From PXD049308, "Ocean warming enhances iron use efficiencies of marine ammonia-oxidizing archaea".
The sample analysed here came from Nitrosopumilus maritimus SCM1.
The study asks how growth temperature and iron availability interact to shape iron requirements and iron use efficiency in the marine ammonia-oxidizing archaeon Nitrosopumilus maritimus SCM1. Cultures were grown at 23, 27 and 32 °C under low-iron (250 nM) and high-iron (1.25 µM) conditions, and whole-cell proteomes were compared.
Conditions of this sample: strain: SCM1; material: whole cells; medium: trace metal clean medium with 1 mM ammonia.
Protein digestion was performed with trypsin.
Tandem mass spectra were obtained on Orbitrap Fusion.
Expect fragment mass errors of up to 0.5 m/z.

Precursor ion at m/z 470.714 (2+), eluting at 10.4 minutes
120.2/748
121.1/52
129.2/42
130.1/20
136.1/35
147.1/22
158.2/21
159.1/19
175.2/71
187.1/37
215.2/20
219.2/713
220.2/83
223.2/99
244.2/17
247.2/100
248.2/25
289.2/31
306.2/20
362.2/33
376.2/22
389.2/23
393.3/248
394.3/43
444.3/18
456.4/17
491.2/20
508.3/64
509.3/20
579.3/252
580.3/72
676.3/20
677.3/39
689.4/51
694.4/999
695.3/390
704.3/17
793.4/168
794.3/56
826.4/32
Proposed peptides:
1) FVDADSMR (99%)
Modified residues: none
Chemical formula: C39H61N11O14S
Calculated mass: 939.4120 Da
Matched intensity: 71%
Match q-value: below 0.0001
Protein's organism: Nitrosopumilus maritimus
Neutral mass: 939.413 Da
Stretches of unproven order: none
What each peak is: y1 +R (175.2); y2 +M (306.2); y3 +S (393.3); y4 +D (508.3); y5 +A (579.3); y6 +D (694.4); y7 +V (793.4); b2 +FV (247.2); b3 +D (362.2); y1-NH3 (158.2); y2-NH3 (289.2); y3-NH3 (376.2); y4-NH3 (491.2); y6-H2O (676.3); y6-NH3 (677.3); a2 (219.2); y3 isotope (394.3); y4 isotope (509.3); y5 isotope (580.3); y6 isotope (695.3); y7 isotope (794.3)